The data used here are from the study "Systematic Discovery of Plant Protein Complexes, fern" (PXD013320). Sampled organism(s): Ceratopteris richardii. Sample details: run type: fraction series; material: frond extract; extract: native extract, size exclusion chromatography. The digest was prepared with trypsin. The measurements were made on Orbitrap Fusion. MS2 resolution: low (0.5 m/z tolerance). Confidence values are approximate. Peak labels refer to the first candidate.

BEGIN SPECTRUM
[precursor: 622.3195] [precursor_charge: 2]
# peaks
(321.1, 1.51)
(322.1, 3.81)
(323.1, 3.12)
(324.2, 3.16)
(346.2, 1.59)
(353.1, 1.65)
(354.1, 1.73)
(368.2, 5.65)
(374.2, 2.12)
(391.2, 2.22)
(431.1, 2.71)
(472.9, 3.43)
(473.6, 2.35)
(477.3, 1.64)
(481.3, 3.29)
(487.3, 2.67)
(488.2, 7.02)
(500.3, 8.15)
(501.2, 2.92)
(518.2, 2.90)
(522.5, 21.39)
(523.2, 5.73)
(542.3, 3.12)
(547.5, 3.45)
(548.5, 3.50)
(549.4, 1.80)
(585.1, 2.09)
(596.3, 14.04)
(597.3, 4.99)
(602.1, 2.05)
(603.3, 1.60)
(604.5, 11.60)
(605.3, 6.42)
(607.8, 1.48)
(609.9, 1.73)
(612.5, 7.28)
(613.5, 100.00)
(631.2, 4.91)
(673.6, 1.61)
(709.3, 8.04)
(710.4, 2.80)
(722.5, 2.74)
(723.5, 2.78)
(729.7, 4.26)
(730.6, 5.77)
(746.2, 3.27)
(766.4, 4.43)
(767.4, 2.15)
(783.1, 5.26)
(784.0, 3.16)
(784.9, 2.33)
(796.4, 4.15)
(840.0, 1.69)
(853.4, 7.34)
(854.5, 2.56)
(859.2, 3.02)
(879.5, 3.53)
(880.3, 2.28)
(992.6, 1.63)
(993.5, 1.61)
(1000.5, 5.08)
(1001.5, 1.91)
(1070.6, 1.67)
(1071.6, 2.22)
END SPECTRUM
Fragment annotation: 368.2 y3 +LVH | 481.3 y4 +I | 596.3 y5 +D | 709.3 y6 +I | 796.4 y7 +S | 853.4 y8 +G | 1000.5 y9 +F | 391.2 b3 +QDF | 374.2 b3-NH3 | 431.1 b4-NH3 | 518.2 b5-NH3 | 631.2 b6-NH3 | 746.2 b7-NH3 | 613.5 precursor-H2O(2+) | 597.3 y5 isotope | 710.4 y6 isotope | 854.5 y8 isotope | 1001.5 y9 isotope
Sequence: QDFGSIDILVH, probability 99%
Elemental formula: C56H86N14O18
Precursor mass error: -0.0 ppm
Intensity explained: 51%
Cleavages seen: 7 of 10
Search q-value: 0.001
Precursor neutral mass: 1242.624 Da
Peptide ends: one end was not made by the enzyme
Stretches of unproven order: Q1-D2, L9-H11